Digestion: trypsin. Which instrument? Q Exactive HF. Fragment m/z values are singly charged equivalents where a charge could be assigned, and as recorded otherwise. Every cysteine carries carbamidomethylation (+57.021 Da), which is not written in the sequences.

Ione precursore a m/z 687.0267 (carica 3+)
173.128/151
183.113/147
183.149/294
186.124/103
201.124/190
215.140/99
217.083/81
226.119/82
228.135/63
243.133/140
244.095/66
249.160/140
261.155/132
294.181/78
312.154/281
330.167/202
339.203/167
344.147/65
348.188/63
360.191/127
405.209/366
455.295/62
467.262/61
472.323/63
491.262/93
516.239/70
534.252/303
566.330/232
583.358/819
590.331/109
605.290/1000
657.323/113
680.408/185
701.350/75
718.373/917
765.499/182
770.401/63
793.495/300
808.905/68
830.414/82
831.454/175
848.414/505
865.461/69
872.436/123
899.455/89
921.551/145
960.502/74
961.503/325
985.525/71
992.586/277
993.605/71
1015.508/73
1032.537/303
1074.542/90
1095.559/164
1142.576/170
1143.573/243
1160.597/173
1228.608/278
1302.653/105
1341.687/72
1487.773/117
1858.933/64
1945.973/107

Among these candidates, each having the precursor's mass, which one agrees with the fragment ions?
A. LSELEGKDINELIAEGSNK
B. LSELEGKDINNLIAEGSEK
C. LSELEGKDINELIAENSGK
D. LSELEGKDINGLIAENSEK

It is A, LSELEGKDINELIAEGSNK. Matched b and y ions stand at 21 for A, 12 for B, 19 for C and 12 for D.

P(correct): 90%
Ions assigned: 261.155 [y2]; 348.188 [y3]; 405.209 [y4]; 534.252 [y5]; 605.290 [y6]; 718.373 [y7]; 831.454 [y8]; 960.502 [y9]; 1074.542 [y10]; 1302.653 [y12]; 1487.773 [y14]; 808.905 [y15^2]; 865.461 [y16^2]; 1858.933 [y17]; 1945.973 [y18]; 201.124 [b2]; 330.167 [b3]; 872.436 [b8]; 985.525 [b9]; 1228.608 [b11]; 1341.687 [b12]; 516.239 [y5-H2O]; 701.350 [y7-NH3]; 183.113 [b2-H2O]; 312.154 [b3-H2O]; 173.128 [a2]; 186.124 [GK internal]; 215.140 [EL-CO internal]; 217.083 [SE internal]; 228.135 [IN internal]; 243.133 [EL internal]; 244.095 [NE internal]